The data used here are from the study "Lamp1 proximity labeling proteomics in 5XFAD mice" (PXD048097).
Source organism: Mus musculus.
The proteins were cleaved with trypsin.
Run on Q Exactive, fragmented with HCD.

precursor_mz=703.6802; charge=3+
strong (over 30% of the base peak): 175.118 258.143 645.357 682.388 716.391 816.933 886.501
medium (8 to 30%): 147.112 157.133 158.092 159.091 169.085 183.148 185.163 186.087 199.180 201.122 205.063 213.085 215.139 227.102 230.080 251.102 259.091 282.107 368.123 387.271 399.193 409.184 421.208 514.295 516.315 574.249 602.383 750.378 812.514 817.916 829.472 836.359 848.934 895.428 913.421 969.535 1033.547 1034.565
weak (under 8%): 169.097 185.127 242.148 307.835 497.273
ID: TK[Formyl]YSLEYYM[Oxidation]GLAEELVR (prob. 80%); or [Formyl]-TKYSLEYYM[Oxidation]GLAEELVR (prob. 5%)
Annotation under the best match: 175.118 y1 | 387.271 y3 | 516.315 y4 | 645.357 y5 | 716.391 y6 | 829.472 y7 | 886.501 y8 | 1033.547 y9 | 258.143 b2 | 421.208 b3 | 750.378 b6 | 913.421 b7 | 158.092 y1-NH3 | 969.535 y9-CH4SO | 895.428 b7-H2O | 157.133 internal-LA-CO | 185.127 internal-LA | 201.122 internal-SL | 205.063 internal-M[Oxidation]G | 242.148 internal-GLA | 251.102 internal-YS | 259.091 internal-EE